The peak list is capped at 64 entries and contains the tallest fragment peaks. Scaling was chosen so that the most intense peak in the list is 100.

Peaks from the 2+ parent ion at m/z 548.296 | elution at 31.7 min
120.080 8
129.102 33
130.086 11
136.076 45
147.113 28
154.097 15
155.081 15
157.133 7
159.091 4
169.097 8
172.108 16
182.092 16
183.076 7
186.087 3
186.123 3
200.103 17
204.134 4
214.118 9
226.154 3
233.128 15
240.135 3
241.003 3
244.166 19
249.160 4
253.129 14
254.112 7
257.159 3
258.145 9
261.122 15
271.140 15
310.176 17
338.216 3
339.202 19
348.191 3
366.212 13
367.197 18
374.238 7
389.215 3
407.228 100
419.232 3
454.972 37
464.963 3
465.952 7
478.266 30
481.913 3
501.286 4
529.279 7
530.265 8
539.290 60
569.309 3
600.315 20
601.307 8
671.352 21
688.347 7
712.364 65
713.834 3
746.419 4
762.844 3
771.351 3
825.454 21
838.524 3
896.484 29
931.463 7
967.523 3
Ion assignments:
147.113,y1
310.176,y2
407.228,y3
478.266,y4
712.364,y6
825.454,y7
896.484,y8
967.523,y9
200.103,b2
271.140,b3
129.102,y1-18
130.086,y1-17
389.215,y3-18
182.092,b2-18
183.076,b2-17
253.129,b3-18
254.112,b3-17
366.212,b4-18
367.197,b4-17
529.279,b5-18
530.265,b5-17
600.315,b6-18
671.352,b7-18
931.463,b9-18
172.108,a2
539.290,prec-18^2+
169.097,internal-AP
233.128,internal-PY-28
240.135,internal-AAP
261.122,internal-PY
348.191,internal-ALY
136.076,imm. Y
Peptide call: QAALYAAPYK (99%)
PTMs: none
Elemental formula: C52H78N12O14
Bond coverage: 8 of 9
Source protein: Glycolipid transfer protein (GLTP, Q9NZD2)
Location: 149-158
Neutral mass: 1094.577 Da
Order taken from the database: Y5-A6

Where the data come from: The sample derives from Homo sapiens. Fragmentation | HCD.